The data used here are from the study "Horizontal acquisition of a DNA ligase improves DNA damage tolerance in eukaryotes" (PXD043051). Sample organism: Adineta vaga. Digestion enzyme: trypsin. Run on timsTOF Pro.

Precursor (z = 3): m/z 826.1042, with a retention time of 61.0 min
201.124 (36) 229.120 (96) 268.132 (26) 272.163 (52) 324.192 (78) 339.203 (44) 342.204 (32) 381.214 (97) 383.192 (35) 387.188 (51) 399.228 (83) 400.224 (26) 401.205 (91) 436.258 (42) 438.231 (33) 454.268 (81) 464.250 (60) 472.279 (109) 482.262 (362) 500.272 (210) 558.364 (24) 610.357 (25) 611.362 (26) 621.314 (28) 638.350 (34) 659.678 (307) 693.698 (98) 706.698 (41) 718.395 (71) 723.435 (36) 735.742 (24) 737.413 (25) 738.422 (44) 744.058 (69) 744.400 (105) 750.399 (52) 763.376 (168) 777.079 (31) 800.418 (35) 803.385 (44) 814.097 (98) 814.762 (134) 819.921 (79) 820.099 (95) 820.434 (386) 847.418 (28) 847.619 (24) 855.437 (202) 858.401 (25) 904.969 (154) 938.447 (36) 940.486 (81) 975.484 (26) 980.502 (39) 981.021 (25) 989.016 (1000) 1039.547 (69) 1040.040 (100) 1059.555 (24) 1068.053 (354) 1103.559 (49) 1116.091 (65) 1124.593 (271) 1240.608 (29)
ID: unknown